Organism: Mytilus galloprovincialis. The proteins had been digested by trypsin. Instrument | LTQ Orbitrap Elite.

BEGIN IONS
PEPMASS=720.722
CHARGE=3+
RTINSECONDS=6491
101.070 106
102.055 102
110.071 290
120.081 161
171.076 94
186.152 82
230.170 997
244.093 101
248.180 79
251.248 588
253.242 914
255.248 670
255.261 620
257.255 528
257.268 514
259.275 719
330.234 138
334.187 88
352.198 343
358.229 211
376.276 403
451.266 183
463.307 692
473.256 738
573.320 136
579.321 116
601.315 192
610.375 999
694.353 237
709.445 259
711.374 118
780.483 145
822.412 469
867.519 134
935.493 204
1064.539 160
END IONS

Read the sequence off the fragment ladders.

The precursor is at m/z 720.722, its charge is 3+, and its neutral mass is 2159.144 Da.

y series, C-terminal residue first, counted from water plus a proton (19.018):
y1 376.276: +357.258 = K(+229.16)
y2 463.307: +87.031 = S
y3 610.375: +147.068 = F
y4 709.445: +99.070 = V
y5 780.483: +71.038 = A
y6 867.519: +87.036 = S
Gap between the last y ion and the whole peptide (MH+): 1292.63 = residues not identified by this step

b ladder from the N-terminus, baseline proton = 1.007:
b ion 352.198: +351.191 = residues not identified by this step
b ion 451.266: +99.068 = V
b ion 579.321: +128.055 = Q
b ion 694.353: +115.032 = D
b ion 822.412: +128.059 = Q
b ion 935.493: +113.081 = L/I
b ion 1064.539: +129.046 = E

Given the precursor mass, the b ion at 1064.539 and the y ion at 867.519 break bonds that are 229.10 apart: a gap that could be Q + T

These steps get as far as [351.191]VQDQLE[229.10]SAVFSK(+229.16), leaving the gaps open. L is written for L/I.

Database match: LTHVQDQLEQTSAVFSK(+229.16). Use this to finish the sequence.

351.191: LTH, 351.191 by calculation
229.10: QT, 229.106 by calculation
The peptide's calculated mass is 2159.143 Da.

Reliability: 99%
Fragment assignments: y1 376.276, y2 463.307, y3 610.375, y4 709.445, y5 780.483, y6 867.519, b3 352.198, b4 451.266, b5 579.321, b6 694.353, b7 822.412, b8 935.493, b9 1064.539, b3-H2O 334.187, Imm-Q 101.070, Imm-E 102.055, Imm-H 110.071, Imm-F 120.081, intact tag 230.170